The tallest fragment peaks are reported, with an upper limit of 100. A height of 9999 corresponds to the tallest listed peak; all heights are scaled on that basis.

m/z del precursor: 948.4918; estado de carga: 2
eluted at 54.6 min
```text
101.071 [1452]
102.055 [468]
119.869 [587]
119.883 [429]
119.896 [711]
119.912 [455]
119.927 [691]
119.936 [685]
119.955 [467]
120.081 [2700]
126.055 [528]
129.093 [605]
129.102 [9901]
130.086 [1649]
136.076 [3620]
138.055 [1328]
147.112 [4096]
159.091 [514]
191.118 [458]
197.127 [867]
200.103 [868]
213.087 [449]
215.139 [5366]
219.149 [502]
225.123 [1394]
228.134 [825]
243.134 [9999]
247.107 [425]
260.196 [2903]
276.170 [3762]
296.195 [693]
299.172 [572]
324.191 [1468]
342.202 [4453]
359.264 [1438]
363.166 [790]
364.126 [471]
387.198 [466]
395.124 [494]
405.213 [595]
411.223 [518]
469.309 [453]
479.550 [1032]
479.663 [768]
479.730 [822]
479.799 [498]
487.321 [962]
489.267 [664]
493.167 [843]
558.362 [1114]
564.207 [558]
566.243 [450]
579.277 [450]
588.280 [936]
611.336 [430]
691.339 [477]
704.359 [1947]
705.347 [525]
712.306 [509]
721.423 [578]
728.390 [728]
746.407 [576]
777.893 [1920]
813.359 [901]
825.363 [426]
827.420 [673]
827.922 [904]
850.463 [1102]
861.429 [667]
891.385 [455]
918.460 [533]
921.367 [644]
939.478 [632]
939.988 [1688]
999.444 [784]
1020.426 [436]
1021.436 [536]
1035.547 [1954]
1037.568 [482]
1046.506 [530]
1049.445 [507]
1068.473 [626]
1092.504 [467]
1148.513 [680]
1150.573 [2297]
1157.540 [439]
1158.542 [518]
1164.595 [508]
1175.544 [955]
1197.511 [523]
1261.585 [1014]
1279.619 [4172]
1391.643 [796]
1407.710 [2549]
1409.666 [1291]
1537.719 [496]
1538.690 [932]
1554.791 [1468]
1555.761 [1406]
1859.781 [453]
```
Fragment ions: y1 +K = 147.11, y2 +I = 260.20, y3 +V = 359.26, y4 +Q = 487.32, y5 +A = 558.36, y6 +Y = 721.42, y7 +E = 850.46, y9 +GQ = 1035.55, y10 +D = 1150.57, y11 +E = 1279.62, y12 +K = 1407.71, y12²⁺ = 704.36, y13 +F = 1554.79, y13²⁺ = 777.89, y14²⁺ +V = 827.42, b2 +EL = 243.13, b3 +V = 342.20, b4 +F = 489.27, b6 +KE = 746.41, b7 +D = 861.43, b8 +G = 918.46, b9 +Q = 1046.51, b10 +E = 1175.54, b10²⁺ = 588.28, b12 +YA = 1409.67, b13 +Q = 1537.72, y1-H2O = 129.10, y1-NH3 = 130.09, y11-H2O = 1261.59, b2-H2O = 225.12, b3-H2O = 324.19, b6-H2O = 728.39, b10-H2O = 1157.54, b10-NH3 = 1158.54, b10-H2O²⁺ = 579.28, b12-H2O = 1391.64, a1 = 102.06, a2 = 215.14, prec-H2O²⁺ = 939.48, prec-NH3²⁺ = 939.99, internal AQ = 200.10, internal QV = 228.13, internal FK = 276.17, internal AQV = 299.17, internal YAQ = 363.17, internal FKE = 405.21, imm. Q = 101.07, imm. F = 120.08, imm. Y = 136.08, y14²⁺ M+1 = 827.92
Best match: ELVFKEDGQEYAQVIK
Chance of being right: 99%
Molecular formula: C86H134N20O28; Monoisotopic mass: 1894.9676 Da; Precursor mass error: +0.7 ppm; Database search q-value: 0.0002

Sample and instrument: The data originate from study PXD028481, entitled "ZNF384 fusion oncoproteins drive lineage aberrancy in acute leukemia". The specimen is from Homo sapiens. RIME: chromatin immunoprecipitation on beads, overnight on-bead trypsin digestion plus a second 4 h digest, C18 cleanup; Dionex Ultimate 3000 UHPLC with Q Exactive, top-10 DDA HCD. Proteins were digested with trypsin. Precursors were fragmented using HCD; instrument: Q Exactive.